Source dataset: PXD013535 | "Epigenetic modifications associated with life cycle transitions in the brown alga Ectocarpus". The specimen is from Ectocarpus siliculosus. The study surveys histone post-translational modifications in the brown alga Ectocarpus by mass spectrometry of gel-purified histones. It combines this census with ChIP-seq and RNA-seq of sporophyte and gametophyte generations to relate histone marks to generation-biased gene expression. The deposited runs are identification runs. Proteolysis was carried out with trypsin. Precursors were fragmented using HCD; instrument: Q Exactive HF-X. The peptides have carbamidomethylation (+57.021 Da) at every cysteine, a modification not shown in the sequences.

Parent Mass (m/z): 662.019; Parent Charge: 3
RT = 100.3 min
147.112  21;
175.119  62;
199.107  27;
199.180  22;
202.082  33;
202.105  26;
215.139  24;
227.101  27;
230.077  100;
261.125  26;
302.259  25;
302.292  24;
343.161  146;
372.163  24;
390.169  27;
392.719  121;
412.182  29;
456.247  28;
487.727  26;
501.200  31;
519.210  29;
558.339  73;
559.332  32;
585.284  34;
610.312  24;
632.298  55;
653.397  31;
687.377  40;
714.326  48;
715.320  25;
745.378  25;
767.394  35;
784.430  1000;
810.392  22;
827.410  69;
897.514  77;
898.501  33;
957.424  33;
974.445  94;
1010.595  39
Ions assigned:
175.119  y1
558.339  y5
687.377  y6
784.430  y7
392.719  y7^2
897.514  y8
1010.595  y9
230.077  b2
343.161  b3
456.247  b4
585.284  b5
714.326  b6
827.410  b7
974.445  b8
767.394  y7-17
810.392  b7-17
957.424  b8-17
202.082  a2
199.107  internal-PE-28
227.101  internal-PE
261.125  internal-LM(+15.99)
390.169  internal-ELM(+15.99)
412.182  internal-PENA
519.210  internal-EELM(+15.99)
Proposed peptide: NDLLEELM(+15.99)LLPENAVVR
Conf.: 0.99
Other possibilities: none found
Modified residues: oxidation on M8; Calculated monoisotopic mass: 1983.0347 Da; Backbone bonds with an ion: 12 of 16; Protein's organism: Ectocarpus siliculosus; Order not shown by the fragments: N1-D2, N13-V16